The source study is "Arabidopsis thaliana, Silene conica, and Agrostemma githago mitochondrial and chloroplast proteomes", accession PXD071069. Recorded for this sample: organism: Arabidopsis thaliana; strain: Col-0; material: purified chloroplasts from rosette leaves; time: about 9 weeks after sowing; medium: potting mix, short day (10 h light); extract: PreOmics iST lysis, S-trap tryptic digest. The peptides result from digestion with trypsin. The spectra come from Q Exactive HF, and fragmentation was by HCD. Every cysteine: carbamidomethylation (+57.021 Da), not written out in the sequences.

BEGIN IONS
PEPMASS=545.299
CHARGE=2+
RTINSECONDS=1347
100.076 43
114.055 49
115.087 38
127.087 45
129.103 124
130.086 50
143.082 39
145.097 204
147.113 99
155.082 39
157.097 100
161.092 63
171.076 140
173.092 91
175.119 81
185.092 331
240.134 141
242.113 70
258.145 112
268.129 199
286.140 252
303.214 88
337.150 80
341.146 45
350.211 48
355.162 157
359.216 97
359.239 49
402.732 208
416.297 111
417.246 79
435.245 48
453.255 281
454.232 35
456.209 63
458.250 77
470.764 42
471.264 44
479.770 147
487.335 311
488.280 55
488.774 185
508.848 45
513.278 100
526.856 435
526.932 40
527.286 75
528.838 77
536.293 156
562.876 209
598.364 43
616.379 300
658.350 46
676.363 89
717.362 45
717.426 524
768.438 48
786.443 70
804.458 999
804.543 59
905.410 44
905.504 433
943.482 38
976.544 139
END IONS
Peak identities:
- y1 +R, 175.12
- y3 +EL, 417.25
- y4 +A, 488.28
- y5 +K, 616.38
- y6 +T, 717.43
- y6 2+, 359.22
- y7 +S, 804.46
- y7 2+, 402.73
- b3 +LDG, 286.14
- y5-H2O, 598.36
- y6-H2O 2+, 350.21
- y7-H2O, 786.44
- b3-H2O, 268.13
- b4-H2O, 355.16
- b5-H2O, 456.21
- a3, 258.15
- prec-H2O 2+, 536.29
Match: LDGSTKAELR
Posterior probability: 90%
Other candidates: LGDSTKAELR, 5%
Modifications: none; Monoisotopic mass: 1088.5826 Da; Intensity explained: 40%; Bond coverage: 6 of 9; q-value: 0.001